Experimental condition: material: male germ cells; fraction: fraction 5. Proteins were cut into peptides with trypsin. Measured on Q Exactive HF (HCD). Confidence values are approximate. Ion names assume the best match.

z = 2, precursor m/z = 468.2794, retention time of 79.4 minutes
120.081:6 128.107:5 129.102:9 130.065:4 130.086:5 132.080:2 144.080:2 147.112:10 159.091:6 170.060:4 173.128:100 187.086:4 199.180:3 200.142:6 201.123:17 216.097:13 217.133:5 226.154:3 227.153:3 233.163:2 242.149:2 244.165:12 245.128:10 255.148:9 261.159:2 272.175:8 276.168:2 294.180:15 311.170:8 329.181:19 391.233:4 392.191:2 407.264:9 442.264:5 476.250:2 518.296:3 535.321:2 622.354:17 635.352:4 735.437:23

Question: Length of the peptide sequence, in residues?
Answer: It contains 8 residues.

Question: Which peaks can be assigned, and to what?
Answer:
m/z 120.081: immonium F
m/z 129.102: y1-H2O
m/z 130.086: y1-NH3
m/z 147.112: y1
m/z 173.128: a2
m/z 201.123: b2
m/z 216.097: int. SQ
m/z 233.163: int. LF-CO
m/z 242.149: int. QL
m/z 261.159: int. LF
m/z 276.168: y2-H2O
m/z 294.180: y2
m/z 311.170: int. LSQ-H2O
m/z 329.181: int. LSQ
m/z 407.264: y3
m/z 442.264: int. LLSQ
m/z 476.250: int. SQLF
m/z 518.296: y4-NH3
m/z 535.321: y4
m/z 622.354: y5
m/z 735.437: y6

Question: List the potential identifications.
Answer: SLLSQLFK
P(correct): 99%
Other possibilities: nothing close